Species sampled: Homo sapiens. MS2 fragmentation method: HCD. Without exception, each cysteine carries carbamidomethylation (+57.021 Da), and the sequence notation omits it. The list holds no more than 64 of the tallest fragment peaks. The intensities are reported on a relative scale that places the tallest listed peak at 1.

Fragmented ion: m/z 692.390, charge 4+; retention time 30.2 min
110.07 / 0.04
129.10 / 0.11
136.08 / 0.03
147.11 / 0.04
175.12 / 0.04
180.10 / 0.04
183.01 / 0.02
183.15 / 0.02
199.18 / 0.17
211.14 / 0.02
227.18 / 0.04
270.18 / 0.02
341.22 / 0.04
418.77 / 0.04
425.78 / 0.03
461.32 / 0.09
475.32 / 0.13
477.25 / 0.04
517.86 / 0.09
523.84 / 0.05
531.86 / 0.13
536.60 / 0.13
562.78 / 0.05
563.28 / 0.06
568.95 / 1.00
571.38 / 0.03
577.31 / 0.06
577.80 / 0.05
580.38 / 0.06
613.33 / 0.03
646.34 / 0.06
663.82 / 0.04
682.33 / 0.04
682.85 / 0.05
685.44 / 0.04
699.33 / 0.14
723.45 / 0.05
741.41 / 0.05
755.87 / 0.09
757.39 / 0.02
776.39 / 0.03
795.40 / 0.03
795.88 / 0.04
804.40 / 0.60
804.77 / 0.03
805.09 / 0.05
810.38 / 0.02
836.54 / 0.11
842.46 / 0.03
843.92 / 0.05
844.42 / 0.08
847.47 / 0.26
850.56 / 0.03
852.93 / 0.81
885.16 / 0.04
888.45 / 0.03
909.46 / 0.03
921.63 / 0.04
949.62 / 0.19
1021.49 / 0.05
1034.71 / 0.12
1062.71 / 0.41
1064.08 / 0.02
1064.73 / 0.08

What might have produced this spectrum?
LIKERPLVIPPIASDRSGEQHSPAR
Chance of being right: 0.99
Other possibilities: none found

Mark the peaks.
- y1, 175.12
- y10²⁺, 562.78
- y12²⁺, 663.82
- y13²⁺, 699.33
- y14²⁺, 755.87
- y15²⁺, 804.40
- y15³⁺, 536.60
- y16²⁺, 852.93
- y16³⁺, 568.95
- y17²⁺, 909.46
- y20²⁺, 1064.08
- y22³⁺, 804.77
- y23³⁺, 847.47
- y24³⁺, 885.16
- b2, 227.18
- b7, 850.56
- b7²⁺, 425.78
- b8, 949.62
- b8²⁺, 475.32
- b9, 1062.71
- b9²⁺, 531.86
- b10²⁺, 580.38
- y15-H2O²⁺, 795.40
- y16-H2O²⁺, 843.92
- y16-NH3²⁺, 844.42
- b10-H2O²⁺, 571.38
- a2, 199.18
- a8, 921.63
- a9, 1034.71
- PL-CO internal, 183.15
- PL internal, 211.14
- Imm-H, 110.07
- y10²⁺+i, 563.28

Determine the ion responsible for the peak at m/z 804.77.
The peak at m/z 804.77 is y22³⁺: the last 22 residues (ERPLVIPPIASDRSGEQHSPAR), charge 3+.

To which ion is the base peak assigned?
At m/z 568.95: y16³⁺, corresponding to the last 16 residues (PPIASDRSGEQHSPAR), charge 3+.

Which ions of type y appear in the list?
y1, y10, y12, y13, y14, y15, y16, y17, y20, y22, y23 and y24.

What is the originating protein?
Coiled-coil domain-containing protein 92 (CCDC92, Q53HC0), residues 257 to 281.